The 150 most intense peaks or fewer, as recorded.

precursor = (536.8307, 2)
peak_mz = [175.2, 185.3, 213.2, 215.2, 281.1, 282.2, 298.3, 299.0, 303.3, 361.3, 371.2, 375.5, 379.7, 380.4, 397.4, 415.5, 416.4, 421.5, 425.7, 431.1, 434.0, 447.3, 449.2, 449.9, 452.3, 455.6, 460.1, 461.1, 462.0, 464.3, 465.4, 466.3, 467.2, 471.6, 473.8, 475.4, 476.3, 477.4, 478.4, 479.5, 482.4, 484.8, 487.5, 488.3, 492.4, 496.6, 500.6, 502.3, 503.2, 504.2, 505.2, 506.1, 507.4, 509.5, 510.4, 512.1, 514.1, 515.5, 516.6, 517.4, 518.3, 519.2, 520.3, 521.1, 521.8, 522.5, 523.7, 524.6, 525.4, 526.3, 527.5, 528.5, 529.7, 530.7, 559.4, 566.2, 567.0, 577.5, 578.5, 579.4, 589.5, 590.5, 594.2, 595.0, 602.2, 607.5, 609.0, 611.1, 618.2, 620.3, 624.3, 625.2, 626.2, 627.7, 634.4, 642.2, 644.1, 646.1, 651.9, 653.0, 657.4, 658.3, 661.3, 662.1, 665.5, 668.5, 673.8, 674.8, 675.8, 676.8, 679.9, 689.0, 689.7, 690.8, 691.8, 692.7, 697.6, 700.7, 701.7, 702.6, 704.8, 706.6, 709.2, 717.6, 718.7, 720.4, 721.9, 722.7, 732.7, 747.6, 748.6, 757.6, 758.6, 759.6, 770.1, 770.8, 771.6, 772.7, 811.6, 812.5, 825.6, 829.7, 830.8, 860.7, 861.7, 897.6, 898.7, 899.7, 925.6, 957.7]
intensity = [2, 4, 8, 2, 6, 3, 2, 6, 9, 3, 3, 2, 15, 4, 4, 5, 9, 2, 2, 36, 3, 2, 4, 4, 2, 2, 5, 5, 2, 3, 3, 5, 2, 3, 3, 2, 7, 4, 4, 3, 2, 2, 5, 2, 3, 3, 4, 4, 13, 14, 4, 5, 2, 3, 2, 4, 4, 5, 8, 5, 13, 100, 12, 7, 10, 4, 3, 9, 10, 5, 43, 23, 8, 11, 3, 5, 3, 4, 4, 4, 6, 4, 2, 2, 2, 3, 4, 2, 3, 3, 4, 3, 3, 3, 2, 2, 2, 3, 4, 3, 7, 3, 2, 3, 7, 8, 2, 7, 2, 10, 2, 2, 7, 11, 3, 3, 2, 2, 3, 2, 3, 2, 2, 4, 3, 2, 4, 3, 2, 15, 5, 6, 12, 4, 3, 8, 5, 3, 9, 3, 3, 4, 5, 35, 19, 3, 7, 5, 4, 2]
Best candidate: VILAM[+15.9949]ILQR
Probability: 99%
PTMs: oxidation on M5
Elemental formula: C48H89N13O12S
Monoisotopic mass: 1071.6474 Da
Error: -0.5 ppm
Share of listed intensity explained: 23%
Bond coverage: 6 of 8
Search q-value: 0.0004
Precursor neutral mass: 1071.647 Da
Peak identities:
303.3,y2
416.4,y3
676.8,y5
747.6,y6
860.7,y7
431.1,y7++
397.4,b4
770.8,b7
898.7,b8
527.5,precursor-H2O++
748.6,y6 M+1
771.6,b7 M+1
861.7,y7 M+1

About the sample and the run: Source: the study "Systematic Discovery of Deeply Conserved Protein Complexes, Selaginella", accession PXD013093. This sample is of Selaginella moellendorffii origin. Conditions of this sample: run type: fraction series; material: green tissue; extract: native protein extract, size exclusion chromatography; fraction: SEC fraction 05. The digestion used trypsin. For these measurements the instrument was Orbitrap Fusion Lumos. Fragment m/z values are accurate only to about 0.5.